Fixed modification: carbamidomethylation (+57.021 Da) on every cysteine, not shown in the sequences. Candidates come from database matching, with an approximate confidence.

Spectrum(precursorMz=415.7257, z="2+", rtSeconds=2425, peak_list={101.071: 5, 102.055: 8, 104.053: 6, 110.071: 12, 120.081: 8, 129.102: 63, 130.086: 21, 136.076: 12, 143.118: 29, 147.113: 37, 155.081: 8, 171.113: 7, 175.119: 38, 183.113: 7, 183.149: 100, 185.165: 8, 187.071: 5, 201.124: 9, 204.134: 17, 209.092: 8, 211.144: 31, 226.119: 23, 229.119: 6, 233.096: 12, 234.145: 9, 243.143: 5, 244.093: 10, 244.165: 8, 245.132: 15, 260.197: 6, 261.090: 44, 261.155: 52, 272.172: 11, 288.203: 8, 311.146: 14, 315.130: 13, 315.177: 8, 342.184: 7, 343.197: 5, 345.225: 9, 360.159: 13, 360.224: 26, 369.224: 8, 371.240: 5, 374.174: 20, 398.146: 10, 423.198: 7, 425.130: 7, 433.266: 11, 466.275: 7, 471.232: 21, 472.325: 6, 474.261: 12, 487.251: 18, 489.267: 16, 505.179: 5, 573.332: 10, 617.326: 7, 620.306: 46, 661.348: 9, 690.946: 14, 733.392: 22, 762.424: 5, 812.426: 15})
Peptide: PIMEVNK, probability 0.99
Modifications: none
Chemical formula: C36H63N9O11S
Precursor error: +0.1 ppm
Share of listed intensity explained: 49%
Cleavages seen: 6 of 6
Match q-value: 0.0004
Source protein: Protein FAM154B (g.17427, A0A1B6FNK7)
Position in protein: 140-146
Neutral mass: 829.437 Da
Assignments:
  183.15 a2
  129.10 y1-H2O
  261.16 y2
  620.31 y5
  147.11 y1
  211.14 b2
  360.22 y3
  733.39 y6
  471.23 b4
  130.09 y1-NH3
  374.17 internal IME
  489.27 y4
  360.16 internal MEV
  102.06 immonium E
  342.18 b3
  104.05 immonium M
  243.14 y2-H2O
  343.20 y3-NH3

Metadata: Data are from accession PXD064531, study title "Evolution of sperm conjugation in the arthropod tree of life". The sample: organism: Cuerna striata; material: spermatostyles (pooled from several males); extract: SDS-PAGE gel slice, in-gel tryptic digest; fraction: gel slice 2. Cleavage enzyme: trypsin. The spectra were recorded on Orbitrap Fusion Lumos.